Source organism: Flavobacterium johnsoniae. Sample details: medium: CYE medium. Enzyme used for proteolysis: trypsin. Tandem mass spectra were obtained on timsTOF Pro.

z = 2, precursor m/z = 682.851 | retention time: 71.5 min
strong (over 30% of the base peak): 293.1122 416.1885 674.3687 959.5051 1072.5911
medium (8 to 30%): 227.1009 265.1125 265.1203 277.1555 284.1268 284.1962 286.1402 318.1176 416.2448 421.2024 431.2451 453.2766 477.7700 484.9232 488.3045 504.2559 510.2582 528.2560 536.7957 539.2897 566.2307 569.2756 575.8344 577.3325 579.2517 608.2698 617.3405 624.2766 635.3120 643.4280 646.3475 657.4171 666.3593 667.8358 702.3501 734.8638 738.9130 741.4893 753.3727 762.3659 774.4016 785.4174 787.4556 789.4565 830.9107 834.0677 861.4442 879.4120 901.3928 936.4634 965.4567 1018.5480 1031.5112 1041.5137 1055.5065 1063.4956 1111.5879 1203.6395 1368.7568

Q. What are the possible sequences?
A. YEIGDIGILDEK
Confidence: very high
Other possibilities: none found

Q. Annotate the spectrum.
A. a(2) (265.1203), internal-IGI (284.1962), internal-IGD (286.1402), b(2) (293.1122), y(10)²⁺ (536.7957), y(5) (617.3405), y(6) (674.3687), y(7) (787.4556), b(8) (861.4442), y(9) (959.5051), y(10) (1072.5911)